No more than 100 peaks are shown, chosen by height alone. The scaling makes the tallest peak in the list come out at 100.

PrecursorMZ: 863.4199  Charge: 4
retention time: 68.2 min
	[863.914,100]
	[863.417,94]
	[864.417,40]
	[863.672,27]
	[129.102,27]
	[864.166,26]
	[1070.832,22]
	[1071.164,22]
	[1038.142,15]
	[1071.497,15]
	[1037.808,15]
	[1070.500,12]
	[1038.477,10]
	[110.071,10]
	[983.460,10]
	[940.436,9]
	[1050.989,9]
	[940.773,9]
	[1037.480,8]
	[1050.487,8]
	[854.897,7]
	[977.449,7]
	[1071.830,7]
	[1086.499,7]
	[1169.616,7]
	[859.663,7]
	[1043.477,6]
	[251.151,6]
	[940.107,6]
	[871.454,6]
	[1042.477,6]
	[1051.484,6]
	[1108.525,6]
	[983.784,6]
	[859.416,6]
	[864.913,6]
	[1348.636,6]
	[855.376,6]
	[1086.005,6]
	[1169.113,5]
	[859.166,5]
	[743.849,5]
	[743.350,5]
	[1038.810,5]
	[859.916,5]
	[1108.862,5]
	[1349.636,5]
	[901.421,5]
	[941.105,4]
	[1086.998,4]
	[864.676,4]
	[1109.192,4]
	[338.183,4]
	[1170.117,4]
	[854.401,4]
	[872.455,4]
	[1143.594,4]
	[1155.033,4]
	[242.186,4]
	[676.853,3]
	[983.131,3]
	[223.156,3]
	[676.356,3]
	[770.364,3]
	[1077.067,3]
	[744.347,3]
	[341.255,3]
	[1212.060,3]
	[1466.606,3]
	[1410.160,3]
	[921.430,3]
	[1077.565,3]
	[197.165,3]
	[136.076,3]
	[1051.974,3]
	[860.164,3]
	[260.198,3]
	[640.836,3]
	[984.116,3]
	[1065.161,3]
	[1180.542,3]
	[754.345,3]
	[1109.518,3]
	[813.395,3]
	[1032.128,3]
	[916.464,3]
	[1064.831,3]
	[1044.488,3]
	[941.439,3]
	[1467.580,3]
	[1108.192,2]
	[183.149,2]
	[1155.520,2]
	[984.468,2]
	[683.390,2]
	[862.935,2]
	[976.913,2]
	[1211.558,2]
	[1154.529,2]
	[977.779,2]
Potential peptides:
  KIVYEGPELNHAFGLC(+57.02)HHGNYLFWTEYR | 99%
Modified residues: carbamidomethylation on C16 | Molecular formula: C161H224N42O42S | Mass error: +2.9 ppm | Explained intensity: 55% | Taxon: Mus musculus | Measured neutral mass: 3449.650 Da
Ions assigned:
ion	m/z
imm. H	110.071
imm. Y	136.076
b2	242.186
y2	338.183
b3	341.255
b11++	640.836
b12++	676.356
b12++ M+1	676.853
y11++	743.350
y11++ M+1	743.849
y11++ M+2	744.347
y5	754.345
prec-NH3++++	859.166
prec-NH3++++ M+1	859.416
prec-NH3++++ M+2	859.663
prec-NH3++++ M+3	859.916
prec++++	863.417
prec++++ M+1	863.672
y6	901.421
y23+++	940.107
y23+++ M+1	940.436
y23+++ M+2	940.773
y23+++ M+3	941.105
y24+++	983.131
y24+++ M+1	983.460
y25+++	1037.480
y25+++ M+1	1037.808
y25+++ M+2	1038.142
y25+++ M+3	1038.477
y16++	1050.487
y16++ M+1	1050.989
y16++ M+2	1051.484
y26+++	1070.500
y26+++ M+1	1070.832
y26+++ M+2	1071.164
y26+++ M+3	1071.497
y17++	1086.005
y17++ M+1	1086.499
y17++ M+2	1086.998
y27+++	1108.192
y27+++ M+1	1108.525
y27+++ M+2	1108.862
y27+++ M+3	1109.192
b10	1143.594
y18++	1154.529
y18++ M+1	1155.033
y19++	1211.558
y19++ M+1	1212.060
y10	1348.636
y10 M+1	1349.636

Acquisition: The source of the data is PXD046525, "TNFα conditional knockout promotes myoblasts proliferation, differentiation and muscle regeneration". organism=Mus musculus. Digestion was done with trypsin. Mass spectrometer Orbitrap Exploris 480, fragmentation HCD.